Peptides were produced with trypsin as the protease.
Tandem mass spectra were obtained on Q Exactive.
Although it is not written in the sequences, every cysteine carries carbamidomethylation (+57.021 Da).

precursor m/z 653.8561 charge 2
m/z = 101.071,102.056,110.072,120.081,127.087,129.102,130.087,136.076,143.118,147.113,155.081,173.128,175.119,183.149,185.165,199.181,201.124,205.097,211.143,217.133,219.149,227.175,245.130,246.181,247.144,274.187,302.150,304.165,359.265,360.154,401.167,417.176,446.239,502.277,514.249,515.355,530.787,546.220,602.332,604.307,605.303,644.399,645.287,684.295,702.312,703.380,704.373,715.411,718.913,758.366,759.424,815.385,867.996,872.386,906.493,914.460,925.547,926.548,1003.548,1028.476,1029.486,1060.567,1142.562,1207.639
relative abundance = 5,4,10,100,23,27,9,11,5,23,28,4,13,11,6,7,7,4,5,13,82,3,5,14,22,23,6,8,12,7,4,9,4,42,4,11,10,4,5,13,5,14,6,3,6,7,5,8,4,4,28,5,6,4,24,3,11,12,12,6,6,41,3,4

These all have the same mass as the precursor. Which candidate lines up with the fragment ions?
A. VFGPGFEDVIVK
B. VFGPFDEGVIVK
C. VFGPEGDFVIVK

It is B, VFGPFDEGVIVK. The b and y ions that match come to 12 for A, 14 for B and 12 for C.

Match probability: 99%
Fragment annotation:
* 147.113 = y1
* 246.181 = y2
* 359.265 = y3
* 515.355 = y5
* 644.399 = y6
* 759.424 = y7
* 906.493 = y8
* 1003.548 = y9
* 502.277 = y9^2
* 1060.567 = y10
* 530.787 = y10^2
* 1207.639 = y11
* 247.144 = b2
* 304.165 = b3
* 129.102 = y1-H2O
* 130.087 = y1-NH3
* 219.149 = a2
* 127.087 = int GP-CO
* 155.081 = int GP
* 205.097 = int FG
* 217.133 = int PF-CO
* 245.130 = int PF
* 302.150 = int FGP
* 360.154 = int PFD
* 401.167 = int DEGV
* 417.176 = int GPFD
* 546.220 = int PFDEG
* 645.287 = int PFDEGV
* 102.056 = imm(E)
* 120.081 = imm(F)